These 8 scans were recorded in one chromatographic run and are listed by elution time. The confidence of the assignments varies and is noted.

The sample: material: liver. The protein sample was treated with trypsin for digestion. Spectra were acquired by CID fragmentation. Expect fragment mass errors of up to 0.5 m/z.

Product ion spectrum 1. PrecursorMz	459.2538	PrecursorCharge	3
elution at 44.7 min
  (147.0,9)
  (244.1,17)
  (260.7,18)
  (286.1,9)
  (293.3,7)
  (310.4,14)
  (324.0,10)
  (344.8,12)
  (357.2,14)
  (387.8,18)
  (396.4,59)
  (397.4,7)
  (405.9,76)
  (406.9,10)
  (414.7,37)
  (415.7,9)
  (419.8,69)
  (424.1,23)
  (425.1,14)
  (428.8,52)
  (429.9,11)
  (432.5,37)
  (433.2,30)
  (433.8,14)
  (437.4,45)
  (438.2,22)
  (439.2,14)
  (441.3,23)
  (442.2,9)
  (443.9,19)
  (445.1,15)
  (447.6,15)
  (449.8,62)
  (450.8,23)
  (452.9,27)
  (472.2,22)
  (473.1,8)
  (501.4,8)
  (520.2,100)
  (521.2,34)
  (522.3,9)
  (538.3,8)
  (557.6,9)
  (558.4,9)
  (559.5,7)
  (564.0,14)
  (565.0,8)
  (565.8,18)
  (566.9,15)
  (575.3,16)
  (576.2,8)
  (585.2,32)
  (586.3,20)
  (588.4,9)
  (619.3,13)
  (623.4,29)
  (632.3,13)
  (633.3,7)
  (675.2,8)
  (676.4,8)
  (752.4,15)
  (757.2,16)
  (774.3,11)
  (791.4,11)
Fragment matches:
147.0: y1
357.2: y3
520.2: y4
619.3: y5
676.4: y6
791.4: y7
396.4: y7^2+
452.9: y8^2+
472.2: b4
585.2: b5
293.3: b5^2+
757.2: b7
428.8: b8^2+
419.8: b8-H2O^2+
501.4: b9-H2O^2+
244.1: y2 or b2
473.1: b4 isotope
521.2: y4 isotope
Top hit: KDVELN(+0.98)GVYIPK
Estimated confidence: 0.98
Other possibilities: none
Modified residues: deamidation on N6; Calculated mass: 1374.7395 Da; Error: +0.1 ppm; Bonds covered: 7 of 11; Stretches of unproven order: K1-E4, I10-P11

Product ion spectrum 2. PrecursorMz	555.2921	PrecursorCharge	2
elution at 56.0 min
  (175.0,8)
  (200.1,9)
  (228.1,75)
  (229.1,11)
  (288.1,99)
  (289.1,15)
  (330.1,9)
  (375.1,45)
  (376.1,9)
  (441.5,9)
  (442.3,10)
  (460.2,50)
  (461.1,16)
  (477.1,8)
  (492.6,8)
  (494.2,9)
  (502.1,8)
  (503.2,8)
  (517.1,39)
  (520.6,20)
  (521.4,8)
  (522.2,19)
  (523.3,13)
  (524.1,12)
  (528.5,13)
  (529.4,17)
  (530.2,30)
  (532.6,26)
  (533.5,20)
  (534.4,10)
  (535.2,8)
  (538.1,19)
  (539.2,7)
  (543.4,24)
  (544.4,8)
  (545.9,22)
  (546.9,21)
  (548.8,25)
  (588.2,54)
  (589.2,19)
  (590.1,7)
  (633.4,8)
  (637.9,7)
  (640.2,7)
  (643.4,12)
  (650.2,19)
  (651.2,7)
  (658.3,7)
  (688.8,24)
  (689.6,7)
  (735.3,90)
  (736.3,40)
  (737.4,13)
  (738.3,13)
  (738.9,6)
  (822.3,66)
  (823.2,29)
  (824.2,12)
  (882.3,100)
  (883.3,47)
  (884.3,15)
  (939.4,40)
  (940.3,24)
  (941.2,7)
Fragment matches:
175.0: y1
288.1: y2
460.2: y4
588.2: y5
735.3: y6
882.3: y7
939.4: y8
228.1: b2
375.1: b3
522.2: b4
650.2: b5
822.3: b7
200.1: a2
494.2: a4
376.1: b3 isotope
461.1: y4 isotope
589.2: y5 isotope
651.2: b5 isotope
736.3: y6 isotope
823.2: b7 isotope
883.3: y7 isotope
940.3: y8 isotope
Top hit: (+57.02)-IGFFQGDIR
Estimated confidence: 0.85
Other possibilities: none
Modified residues: carbamidomethylation on the N-terminus; Calculated mass: 1108.5665 Da; Error: +2.8 ppm; Bonds covered: 7 of 8; Stretches of unproven order: G6-D7

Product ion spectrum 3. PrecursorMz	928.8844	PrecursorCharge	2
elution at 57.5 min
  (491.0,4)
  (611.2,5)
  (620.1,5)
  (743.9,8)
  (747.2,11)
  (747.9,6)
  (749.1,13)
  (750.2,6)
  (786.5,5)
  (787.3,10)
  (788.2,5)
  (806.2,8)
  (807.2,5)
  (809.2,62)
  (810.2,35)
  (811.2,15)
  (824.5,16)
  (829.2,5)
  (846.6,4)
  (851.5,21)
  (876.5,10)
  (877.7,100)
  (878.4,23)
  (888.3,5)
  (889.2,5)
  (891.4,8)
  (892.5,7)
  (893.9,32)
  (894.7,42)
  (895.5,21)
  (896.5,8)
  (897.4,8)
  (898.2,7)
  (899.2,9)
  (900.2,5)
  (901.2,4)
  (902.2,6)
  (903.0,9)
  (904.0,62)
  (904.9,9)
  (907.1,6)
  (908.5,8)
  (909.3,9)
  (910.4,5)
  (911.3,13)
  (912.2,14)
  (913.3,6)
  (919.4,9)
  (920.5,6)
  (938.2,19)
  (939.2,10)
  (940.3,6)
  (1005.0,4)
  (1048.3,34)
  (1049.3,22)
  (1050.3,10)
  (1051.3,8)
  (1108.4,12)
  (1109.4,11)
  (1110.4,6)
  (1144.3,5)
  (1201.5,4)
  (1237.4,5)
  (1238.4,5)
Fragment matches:
611.2: y4
809.2: y6
938.2: y7
1051.3: y8
1108.4: y9
1237.4: y10
491.0: b3
620.1: b4
749.1: b5
806.2: b6
1048.3: b8
750.2: b5 isotope
807.2: b6 isotope
810.2: y6 isotope
939.2: y7 isotope
1049.3: b8 isotope
1238.4: y10 isotope
Top hit: (+57.02)-C(+57.02)C(+57.02)LEEGLEPTC(+57.02)FER
Estimated confidence: 0.70
Other possibilities: none

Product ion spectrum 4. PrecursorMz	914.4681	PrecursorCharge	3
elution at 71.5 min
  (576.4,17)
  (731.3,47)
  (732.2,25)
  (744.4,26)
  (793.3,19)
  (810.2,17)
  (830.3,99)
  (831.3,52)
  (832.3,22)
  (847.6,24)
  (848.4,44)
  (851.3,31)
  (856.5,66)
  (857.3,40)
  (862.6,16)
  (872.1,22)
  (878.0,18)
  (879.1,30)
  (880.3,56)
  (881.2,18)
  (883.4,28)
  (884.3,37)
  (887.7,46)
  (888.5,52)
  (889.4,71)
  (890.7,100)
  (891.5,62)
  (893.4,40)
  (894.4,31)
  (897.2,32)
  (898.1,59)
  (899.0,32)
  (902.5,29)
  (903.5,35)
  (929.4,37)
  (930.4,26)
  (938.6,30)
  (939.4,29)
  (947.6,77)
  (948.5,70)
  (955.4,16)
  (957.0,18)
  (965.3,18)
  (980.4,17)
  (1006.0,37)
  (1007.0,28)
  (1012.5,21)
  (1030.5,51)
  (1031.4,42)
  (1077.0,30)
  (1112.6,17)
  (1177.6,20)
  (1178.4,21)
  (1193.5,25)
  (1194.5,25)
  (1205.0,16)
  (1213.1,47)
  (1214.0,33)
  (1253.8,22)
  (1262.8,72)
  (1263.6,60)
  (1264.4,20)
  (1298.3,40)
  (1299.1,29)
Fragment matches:
731.3: y7
830.3: y8
929.4: y9
1030.5: y10
1193.5: y11
810.2: b6
897.2: b7
856.5: b14^2+
1006.0: b17^2+
1177.6: b20^2+
1213.1: b21^2+
1262.8: b22^2+
1298.3: b23^2+
1012.5: y10-H2O
793.3: b6-NH3
980.4: b8-H2O
732.2: y7 isotope
831.3: y8 isotope
930.4: y9 isotope
1031.4: y10 isotope
Top hit: (+57.02)-QIHNFISTSTFSQYTVVDDIAVAK
Estimated confidence: 0.30
Other possibilities: QIH(+57.02)NFISTSTFSQYTVVDDIAVAK [0.25]

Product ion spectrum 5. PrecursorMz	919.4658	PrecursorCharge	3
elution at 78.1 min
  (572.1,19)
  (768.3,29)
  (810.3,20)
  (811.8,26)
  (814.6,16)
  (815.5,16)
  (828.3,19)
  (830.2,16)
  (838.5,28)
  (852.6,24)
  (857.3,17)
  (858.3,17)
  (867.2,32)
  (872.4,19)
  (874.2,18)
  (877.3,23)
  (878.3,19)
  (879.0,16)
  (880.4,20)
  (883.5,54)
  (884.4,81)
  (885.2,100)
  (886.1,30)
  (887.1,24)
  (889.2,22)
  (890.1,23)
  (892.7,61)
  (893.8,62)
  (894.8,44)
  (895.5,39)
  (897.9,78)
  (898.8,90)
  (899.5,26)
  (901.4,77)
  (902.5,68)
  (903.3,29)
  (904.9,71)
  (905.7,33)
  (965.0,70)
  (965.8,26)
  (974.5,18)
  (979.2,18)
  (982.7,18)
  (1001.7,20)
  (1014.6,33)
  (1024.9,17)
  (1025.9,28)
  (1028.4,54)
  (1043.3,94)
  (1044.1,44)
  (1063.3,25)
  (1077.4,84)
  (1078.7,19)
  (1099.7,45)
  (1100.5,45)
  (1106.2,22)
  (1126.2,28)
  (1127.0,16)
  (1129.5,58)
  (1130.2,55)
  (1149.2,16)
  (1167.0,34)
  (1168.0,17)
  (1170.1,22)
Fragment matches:
857.3: y7
814.6: y13^2+
965.0: y16^2+
1043.3: y18^2+
1099.7: y19^2+
1149.2: y20^2+
828.3: b8
1129.5: b11
893.8: b16^2+
810.3: b8-H2O
1014.6: y17^2+ or b10
Top hit: LGC(+57.02)EVLGVSVDSQFTH(+57.02)LAWINTPR
Estimated confidence: 0.35
Other possibilities: none

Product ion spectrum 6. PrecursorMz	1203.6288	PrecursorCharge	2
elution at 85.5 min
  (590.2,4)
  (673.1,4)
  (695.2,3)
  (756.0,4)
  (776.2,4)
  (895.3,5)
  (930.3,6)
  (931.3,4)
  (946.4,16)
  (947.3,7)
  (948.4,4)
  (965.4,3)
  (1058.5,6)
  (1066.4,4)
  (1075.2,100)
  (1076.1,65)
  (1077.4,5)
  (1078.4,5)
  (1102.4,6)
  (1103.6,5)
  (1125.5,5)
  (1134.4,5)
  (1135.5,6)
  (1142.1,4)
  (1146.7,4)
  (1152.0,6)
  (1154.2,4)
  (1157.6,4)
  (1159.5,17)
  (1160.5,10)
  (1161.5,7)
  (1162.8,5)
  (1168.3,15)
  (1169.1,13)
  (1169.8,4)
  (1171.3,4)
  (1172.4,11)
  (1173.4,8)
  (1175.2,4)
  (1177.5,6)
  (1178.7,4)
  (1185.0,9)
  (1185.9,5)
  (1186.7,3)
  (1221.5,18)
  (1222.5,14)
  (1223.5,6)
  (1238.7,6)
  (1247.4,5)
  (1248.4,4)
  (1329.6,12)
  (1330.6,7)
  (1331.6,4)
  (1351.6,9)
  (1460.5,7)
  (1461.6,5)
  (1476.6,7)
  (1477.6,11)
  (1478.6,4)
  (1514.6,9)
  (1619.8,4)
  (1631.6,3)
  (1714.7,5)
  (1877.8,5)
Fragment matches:
590.2: y5
776.2: y7
946.4: y9
1102.4: y11
1159.5: y12
1329.6: y14
1476.6: y15
1075.2: y22^2+
1125.5: y23^2+
930.3: b9
1077.4: b10
1134.4: b11
1247.4: b12
1460.5: b15
931.3: b9 isotope
947.3: y9 isotope
1160.5: y12 isotope
1248.4: b12 isotope
1330.6: y14 isotope
1461.6: b15 isotope
Top hit: (+57.02)-VTPGSTC(+57.02)AVFGLGGVGLSVIIGC(+57.02)K
Estimated confidence: 0.40
Other possibilities: none

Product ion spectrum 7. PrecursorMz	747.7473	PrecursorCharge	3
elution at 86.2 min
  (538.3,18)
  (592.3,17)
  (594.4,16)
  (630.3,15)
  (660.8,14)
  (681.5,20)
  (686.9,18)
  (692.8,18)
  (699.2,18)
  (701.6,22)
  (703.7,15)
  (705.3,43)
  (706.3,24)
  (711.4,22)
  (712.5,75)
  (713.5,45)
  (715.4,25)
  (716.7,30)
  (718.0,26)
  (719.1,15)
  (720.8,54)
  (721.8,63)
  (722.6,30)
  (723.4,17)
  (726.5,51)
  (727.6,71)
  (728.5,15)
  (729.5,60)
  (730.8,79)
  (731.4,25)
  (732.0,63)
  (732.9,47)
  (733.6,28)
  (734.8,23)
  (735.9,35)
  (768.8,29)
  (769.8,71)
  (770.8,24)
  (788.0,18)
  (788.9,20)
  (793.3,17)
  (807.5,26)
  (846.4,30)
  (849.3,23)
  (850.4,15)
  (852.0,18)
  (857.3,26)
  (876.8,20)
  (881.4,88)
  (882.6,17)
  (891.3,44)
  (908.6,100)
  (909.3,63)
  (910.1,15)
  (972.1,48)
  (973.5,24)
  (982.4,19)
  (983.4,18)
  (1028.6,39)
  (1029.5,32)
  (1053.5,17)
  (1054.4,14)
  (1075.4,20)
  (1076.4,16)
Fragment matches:
592.3: y5
705.3: y6
982.4: y8
1053.5: y9
793.3: y14^2+
972.1: y17^2+
1028.6: y18^2+
857.3: b7
538.3: b9^2+
630.3: b11^2+
768.8: b13^2+
706.3: y6 isotope
1054.4: y9 isotope
Top hit: (+57.02)-KLDQDTVFALANYILFKGK
Estimated confidence: 0.70
Other possibilities: K(+57.02)LDQDTVFALANYILFKGK [0.15]

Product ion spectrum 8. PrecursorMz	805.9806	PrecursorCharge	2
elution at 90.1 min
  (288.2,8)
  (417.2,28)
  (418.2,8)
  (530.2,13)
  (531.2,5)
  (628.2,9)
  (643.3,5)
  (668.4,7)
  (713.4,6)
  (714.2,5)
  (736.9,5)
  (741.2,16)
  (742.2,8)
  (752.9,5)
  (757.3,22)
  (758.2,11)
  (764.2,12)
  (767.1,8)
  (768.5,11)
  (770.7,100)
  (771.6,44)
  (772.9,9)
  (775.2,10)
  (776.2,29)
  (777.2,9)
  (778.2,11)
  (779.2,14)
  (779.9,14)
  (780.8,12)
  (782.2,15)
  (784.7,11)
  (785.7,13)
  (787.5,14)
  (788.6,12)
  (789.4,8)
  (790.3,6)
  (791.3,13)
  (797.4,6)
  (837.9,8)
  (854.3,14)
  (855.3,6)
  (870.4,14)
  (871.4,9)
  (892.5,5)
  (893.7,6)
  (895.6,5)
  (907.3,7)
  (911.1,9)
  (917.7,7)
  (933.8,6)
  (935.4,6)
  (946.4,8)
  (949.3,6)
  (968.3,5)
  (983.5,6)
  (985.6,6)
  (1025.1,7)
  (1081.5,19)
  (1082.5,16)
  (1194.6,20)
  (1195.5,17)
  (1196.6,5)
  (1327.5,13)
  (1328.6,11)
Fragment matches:
288.2: y2
417.2: y3
530.2: y4
643.3: y5
757.3: y6
870.4: y7
983.5: y8
1327.5: y11
628.2: b5
741.2: b6
854.3: b7
968.3: b8
1081.5: b9
1194.6: b10
713.4: a6
418.2: y3 isotope
531.2: y4 isotope
742.2: b6 isotope
758.2: y6 isotope
855.3: b7 isotope
871.4: y7 isotope
1082.5: b9 isotope
1195.5: b10 isotope
1328.6: y11 isotope
Top hit: (+57.02)-IISQEILNLIELR
Estimated confidence: 0.75
Other possibilities: none